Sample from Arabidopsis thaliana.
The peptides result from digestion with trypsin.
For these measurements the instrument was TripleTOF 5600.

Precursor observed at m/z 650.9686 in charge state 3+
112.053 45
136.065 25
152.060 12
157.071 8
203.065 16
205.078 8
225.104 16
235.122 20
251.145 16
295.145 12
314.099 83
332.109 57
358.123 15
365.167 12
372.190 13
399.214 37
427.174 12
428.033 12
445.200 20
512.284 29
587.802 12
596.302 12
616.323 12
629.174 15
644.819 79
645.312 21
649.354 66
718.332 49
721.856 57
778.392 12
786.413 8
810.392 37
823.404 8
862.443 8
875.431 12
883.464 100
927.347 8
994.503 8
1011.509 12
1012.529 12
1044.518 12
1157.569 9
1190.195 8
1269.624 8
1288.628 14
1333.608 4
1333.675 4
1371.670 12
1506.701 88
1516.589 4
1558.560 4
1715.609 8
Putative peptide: DSEIAM[Oxidation]GGYQPHHLSHR
ID confidence: near certain
Elemental formula: C82H123N27O27S | Monoisotopic mass: 1949.8802 Da | Mass error: +1.9 ppm | Share of listed intensity explained: 64% | Bond coverage: 12 of 16 | Measured neutral mass: 1949.884 Da
Peak labels: 399.214 -> y3, 512.284 -> y4, 649.354 -> y5, 786.413 -> y6, 883.464 -> y7, 1011.509 -> y8, 587.802 -> y9^2+, 1288.628 -> y11, 644.819 -> y11^2+, 718.332 -> y12^2+, 1506.701 -> y13, 810.392 -> y14^2+, 203.065 -> b2, 332.109 -> b3, 445.200 -> b4, 994.503 -> y8-17, 1157.569 -> y9-17, 1371.670 -> y12-64, 778.392 -> y14-64^2+, 314.099 -> b3-18, 427.174 -> b4-18